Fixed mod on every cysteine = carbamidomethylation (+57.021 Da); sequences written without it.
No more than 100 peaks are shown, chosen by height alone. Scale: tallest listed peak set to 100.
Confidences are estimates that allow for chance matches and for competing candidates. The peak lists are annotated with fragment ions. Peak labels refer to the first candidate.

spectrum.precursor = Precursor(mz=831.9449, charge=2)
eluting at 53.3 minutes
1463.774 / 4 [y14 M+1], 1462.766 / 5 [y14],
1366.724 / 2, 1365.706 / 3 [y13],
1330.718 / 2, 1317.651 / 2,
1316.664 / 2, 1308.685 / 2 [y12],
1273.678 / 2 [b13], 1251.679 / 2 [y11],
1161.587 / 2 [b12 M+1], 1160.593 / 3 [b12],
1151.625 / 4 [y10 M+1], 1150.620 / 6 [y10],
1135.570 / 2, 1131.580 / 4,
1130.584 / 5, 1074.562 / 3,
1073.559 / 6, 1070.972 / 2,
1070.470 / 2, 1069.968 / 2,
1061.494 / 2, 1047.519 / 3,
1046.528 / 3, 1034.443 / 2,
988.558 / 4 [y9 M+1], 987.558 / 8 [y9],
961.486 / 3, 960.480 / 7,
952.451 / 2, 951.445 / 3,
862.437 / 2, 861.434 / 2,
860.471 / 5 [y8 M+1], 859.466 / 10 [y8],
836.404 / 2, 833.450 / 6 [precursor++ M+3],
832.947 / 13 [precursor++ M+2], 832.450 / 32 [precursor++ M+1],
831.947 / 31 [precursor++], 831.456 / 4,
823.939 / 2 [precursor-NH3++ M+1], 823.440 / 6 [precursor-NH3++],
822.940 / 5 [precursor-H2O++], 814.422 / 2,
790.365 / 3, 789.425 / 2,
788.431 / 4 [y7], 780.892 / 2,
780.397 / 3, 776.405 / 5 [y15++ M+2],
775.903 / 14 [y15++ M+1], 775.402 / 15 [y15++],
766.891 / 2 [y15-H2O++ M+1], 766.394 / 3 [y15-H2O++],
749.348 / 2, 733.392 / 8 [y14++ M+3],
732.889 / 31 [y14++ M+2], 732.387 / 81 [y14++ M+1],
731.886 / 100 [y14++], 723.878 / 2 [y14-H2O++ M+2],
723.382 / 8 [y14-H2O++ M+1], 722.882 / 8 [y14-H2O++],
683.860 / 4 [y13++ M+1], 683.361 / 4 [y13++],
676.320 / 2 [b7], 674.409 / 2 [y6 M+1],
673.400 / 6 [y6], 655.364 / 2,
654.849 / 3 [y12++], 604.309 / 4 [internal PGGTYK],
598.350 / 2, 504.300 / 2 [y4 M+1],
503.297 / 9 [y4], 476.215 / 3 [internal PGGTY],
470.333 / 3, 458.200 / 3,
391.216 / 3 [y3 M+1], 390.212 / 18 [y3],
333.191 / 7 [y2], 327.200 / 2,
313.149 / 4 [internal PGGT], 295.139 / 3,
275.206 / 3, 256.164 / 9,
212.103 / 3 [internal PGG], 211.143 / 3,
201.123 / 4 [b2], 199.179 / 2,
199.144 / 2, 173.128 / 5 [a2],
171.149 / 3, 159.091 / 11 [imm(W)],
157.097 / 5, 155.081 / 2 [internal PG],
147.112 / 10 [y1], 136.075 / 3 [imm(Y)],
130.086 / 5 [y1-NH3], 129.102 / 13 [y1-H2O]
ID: LSPGGTYKADAVIGWK (confidence 99%)
PTMs: none
Formula: C77H119N19O22
Theoretical neutral mass: 1661.8777 Da
Mass error: -1.5 ppm
Matched intensity: 82%

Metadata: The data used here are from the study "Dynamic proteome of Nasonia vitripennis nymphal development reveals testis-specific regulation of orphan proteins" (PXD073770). Sample: Nasonia vitripennis. Proteins were subjected to digestion with trypsin. Spectra were acquired on Q Exactive HF.